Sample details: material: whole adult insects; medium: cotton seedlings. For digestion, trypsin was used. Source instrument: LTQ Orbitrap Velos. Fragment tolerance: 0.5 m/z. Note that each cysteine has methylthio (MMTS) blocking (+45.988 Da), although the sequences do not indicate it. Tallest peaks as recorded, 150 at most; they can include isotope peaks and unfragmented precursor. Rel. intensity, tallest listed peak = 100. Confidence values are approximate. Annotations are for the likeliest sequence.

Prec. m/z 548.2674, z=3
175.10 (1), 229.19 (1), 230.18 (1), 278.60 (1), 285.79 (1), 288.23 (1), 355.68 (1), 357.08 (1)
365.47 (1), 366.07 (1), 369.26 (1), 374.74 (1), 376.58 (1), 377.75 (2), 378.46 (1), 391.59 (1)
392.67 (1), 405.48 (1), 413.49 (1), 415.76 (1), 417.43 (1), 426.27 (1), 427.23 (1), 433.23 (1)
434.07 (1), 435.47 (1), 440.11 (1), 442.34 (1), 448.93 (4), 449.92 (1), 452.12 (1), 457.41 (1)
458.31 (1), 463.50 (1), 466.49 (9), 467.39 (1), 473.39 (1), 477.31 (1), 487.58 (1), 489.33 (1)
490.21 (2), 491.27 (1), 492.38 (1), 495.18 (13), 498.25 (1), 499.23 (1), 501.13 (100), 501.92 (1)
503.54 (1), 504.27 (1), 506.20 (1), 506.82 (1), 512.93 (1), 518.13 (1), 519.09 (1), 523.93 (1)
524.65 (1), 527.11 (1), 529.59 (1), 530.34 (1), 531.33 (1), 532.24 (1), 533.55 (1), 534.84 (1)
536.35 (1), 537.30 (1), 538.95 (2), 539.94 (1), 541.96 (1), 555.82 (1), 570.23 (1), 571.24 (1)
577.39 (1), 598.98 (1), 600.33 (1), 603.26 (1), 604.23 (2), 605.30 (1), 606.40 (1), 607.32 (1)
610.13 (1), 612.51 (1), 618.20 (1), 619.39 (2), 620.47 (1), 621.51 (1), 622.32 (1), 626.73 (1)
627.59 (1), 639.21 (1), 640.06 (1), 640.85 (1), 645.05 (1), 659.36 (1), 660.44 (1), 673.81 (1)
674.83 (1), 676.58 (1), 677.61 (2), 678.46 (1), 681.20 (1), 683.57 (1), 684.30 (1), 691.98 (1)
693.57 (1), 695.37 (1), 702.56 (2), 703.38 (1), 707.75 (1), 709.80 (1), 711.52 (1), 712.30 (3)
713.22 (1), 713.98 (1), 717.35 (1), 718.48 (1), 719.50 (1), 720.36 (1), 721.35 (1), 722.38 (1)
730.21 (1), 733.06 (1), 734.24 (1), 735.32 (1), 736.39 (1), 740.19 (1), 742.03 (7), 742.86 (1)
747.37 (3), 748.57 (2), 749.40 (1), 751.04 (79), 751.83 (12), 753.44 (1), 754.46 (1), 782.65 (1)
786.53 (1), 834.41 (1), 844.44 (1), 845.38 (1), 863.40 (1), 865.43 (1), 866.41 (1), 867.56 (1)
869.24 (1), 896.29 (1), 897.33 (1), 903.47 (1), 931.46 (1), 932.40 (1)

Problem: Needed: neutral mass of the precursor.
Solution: With 1.00728 as the proton mass, (m/z − 1.00728) × 3 = 1641.780 Da.

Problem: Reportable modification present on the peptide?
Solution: Nope.

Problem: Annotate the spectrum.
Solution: 448.93 (b9++); 466.49 (y8++); 495.18 (y13-H2O+++); 501.13 (y13+++); 712.30 (b7+); 713.22 (b7+ 13C); 742.03 (y13-H2O++); 747.37 (y6+); 748.57 (y6+ 13C); 751.04 (y13++)

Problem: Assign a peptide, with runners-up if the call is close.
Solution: AAPGHYDPSQEVLMK, very high

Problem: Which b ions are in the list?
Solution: b7 and b9.

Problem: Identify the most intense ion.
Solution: The peak at m/z 501.13 is the ion y13+++, which here means the last 13 residues (PGHYDPSQEVLMK), charge 3+.

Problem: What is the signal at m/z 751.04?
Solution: m/z 751.04, ion y13++, the last 13 residues (PGHYDPSQEVLMK), charge 2+.

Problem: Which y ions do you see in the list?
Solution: y6, y8 and y13.